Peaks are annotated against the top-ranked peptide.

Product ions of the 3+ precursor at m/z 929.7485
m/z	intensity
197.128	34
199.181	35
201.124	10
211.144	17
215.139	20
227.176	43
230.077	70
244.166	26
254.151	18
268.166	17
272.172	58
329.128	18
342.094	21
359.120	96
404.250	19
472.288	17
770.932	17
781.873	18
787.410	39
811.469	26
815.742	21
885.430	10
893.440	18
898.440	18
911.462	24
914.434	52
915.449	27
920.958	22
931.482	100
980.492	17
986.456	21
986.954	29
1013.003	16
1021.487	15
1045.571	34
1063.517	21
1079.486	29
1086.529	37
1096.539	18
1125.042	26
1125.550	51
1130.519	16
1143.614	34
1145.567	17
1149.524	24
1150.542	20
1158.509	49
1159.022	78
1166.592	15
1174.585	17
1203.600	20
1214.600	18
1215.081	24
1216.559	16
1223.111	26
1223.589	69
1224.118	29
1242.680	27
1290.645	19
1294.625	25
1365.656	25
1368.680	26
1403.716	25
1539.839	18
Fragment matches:
359.12: b3
230.08: b2
1223.59: y10
272.17: y2
914.43: y7
1158.51: y20++
1086.53: y9
1079.49: y18++
986.95: y17++ isotope
1365.66: y12
1294.63: y11
1149.52: y20-H2O++
1215.08: y21++
986.46: y17++
342.09: b3-NH3
885.43: y15++
Candidate: DNEIGTWSDW(diox)SVAAHATPWTEEPR - 0.85
Modified residues: dioxidation on W10
Chemical formula: C122H171N33O43
Error: +1.0 ppm
Explained intensity: 34%
Backbone bonds with an ion: 12 of 23
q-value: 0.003
Precursor neutral mass: 2786.224 Da

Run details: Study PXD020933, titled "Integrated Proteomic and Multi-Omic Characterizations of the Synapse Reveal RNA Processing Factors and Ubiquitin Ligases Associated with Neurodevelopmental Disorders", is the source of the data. Organisms in this study: Homo sapiens and Mus musculus. Experimental condition: strain: hiPSC-derived induced neurons; material: induced neurons; time: 3 weeks; extract: postsynaptic density fraction. Proteolysis was carried out with trypsin. Measured on Q Exactive (HCD).